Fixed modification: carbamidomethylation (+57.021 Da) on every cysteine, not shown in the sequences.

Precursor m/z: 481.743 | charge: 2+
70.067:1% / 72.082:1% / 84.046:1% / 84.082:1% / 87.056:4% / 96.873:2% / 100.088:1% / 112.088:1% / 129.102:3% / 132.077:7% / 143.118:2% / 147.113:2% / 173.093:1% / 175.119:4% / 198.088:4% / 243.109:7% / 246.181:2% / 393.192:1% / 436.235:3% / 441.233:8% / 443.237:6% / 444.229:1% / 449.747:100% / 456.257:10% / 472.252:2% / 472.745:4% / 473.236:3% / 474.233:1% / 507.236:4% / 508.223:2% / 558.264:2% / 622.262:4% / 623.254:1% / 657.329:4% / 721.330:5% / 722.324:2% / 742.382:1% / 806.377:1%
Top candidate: RALDQGM[Oxidation]R
P(correct): 75%
Competing matches: RAIDQGM[Oxidation]R (prob. 15%)
Neutral mass: 961.471 Da
Labelled peaks (first sequence): immonium Q-NH3 (84.046), immonium R-NH3 (112.088), y1 (175.119), y4-CH4SO (443.237), precursor-CH4SO++ (449.747), b4 (456.257), precursor-H2O++ (472.745), precursor-NH3++ (473.236), y4 (507.236), y5-CH4SO (558.264), y5 (622.262), y7-CH4SO (742.382), y7 (806.377)

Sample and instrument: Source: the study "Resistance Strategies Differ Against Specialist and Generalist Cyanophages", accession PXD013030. The sample: organism: Synechococcus; treatment: cyanophage infection. Enzyme used for proteolysis: trypsin. The fragmentation method was HCD, and the measurements were made on Q Exactive.